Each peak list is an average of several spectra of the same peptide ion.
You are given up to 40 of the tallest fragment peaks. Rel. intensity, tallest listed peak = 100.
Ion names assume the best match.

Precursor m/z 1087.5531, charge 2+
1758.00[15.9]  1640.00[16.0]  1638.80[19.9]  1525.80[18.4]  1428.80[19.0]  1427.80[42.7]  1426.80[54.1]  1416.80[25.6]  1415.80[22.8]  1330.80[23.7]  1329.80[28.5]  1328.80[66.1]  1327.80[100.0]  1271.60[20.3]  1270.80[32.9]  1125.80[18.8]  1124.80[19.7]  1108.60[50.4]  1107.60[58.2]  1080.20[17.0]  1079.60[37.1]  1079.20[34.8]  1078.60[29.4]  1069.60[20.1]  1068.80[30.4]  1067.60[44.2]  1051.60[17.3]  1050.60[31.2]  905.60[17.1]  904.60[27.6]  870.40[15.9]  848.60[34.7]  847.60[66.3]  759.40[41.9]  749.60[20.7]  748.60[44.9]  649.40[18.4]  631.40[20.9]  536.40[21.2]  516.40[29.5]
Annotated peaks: {"y5": 516.40, "b5": 536.40, "y6 or b6-H2O": 631.40, "b6": 649.40, "b7": 748.60, "b7 13C": 749.60, "y8": 759.40, "b8": 847.60, "b8 13C": 848.60, "b9": 904.60, "b9 13C": 905.60, "y10": 1050.60, "y10 13C": 1051.60, "b10": 1067.60, "precursor-H2O++": 1078.60, "y11": 1107.60, "y11 13C": 1108.60, "b11": 1124.80, "y12": 1270.80, "y13": 1327.80, "y13 13C": 1328.80, "b13": 1415.80, "y14": 1426.80, "y14 13C": 1427.80, "y15": 1525.80, "y16": 1638.80, "y16 13C": 1640.00, "b17": 1758.00}
Proposed peptides:
#1 LDHAVLVVGYGYQGADVAGNR (secure)
PTMs: none
Matched intensity: 77%
Order taken from the database: L1-V5, Y12-Q13, G14-D16, A18-R21

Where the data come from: Sampled organism(s): Danio rerio. Frag. method: CID. Fragment masses are of low resolution, good to about 0.5 m/z.